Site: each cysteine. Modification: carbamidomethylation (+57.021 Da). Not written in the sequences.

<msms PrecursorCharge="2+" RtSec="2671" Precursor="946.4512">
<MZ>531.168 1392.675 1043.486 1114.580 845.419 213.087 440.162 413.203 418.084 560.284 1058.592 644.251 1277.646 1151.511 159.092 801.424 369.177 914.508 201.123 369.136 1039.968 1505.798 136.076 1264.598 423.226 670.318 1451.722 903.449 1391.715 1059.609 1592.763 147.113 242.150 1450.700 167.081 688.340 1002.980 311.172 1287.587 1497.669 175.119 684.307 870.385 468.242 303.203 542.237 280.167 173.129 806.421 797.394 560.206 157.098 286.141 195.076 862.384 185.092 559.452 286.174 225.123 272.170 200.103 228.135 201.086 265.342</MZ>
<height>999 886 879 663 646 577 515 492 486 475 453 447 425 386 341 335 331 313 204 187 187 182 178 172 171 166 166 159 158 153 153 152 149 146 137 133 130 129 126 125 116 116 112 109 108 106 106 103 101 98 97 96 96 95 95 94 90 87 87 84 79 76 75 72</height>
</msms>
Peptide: DSPSIDYAELLQHFEK
Probability correct: 90%
Close rivals: none close
Elemental formula: C85H126N20O29 | Calculated monoisotopic mass: 1890.9000 Da | Precursor error: -6.4 ppm | Explained intensity: 35%
Fragment annotation: 136.076 = imm Y, 147.113 = y1, 369.136 = b4-H2O, 413.203 = int(PSID), 423.226 = y3, 542.237 = int(QHFE), 560.284 = y4, 670.318 = y5-H2O, 688.340 = y5, 801.424 = y6, 845.419 = y14++, 914.508 = y7, 1114.580 = y9, 1277.646 = y10, 1392.675 = y11

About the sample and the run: The sample comes from Homo sapiens. Conditions of this sample: run type: fraction series; strain: Hep3B; material: cells; health: hepatocellular carcinoma; method: Q Exactive, data-dependent LC-MS/MS; fraction: fraction 7. The data were collected using HCD fragmentation.